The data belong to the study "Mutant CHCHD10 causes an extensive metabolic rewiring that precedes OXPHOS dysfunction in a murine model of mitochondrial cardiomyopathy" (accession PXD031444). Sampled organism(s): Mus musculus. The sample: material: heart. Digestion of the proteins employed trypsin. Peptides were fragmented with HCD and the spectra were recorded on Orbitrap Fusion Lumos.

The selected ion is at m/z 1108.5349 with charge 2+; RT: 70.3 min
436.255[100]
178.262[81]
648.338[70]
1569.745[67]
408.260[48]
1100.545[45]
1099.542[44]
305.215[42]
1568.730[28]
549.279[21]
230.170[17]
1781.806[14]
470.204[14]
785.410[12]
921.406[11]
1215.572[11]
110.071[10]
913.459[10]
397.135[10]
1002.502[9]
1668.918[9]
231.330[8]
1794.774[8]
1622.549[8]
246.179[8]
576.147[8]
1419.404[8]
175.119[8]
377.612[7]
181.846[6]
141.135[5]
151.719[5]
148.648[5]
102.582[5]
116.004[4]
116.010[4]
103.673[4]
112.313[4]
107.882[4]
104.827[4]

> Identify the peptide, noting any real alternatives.
[+304.2071]-MPDPAWDWQHVGPGYR
P(correct): 0.99
Runners-up: none in contention

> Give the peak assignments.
[(110.071, "imm(H)"), (175.119, "y(1)"), (305.215, "cleaved tag"), (408.260, "a(1)"), (436.255, "b(1)"), (470.204, "internal-DPAW"), (549.279, "y(5)"), (648.338, "b(3)"), (785.410, "y(7)"), (913.459, "y(8)"), (1002.502, "b(6)"), (1099.542, "y(9)"), (1100.545, "y(9) isotope"), (1568.730, "b(10)")]

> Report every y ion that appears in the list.
y1, y5, y7, y8 and y9.

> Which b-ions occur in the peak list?
b1, b3, b6 and b10.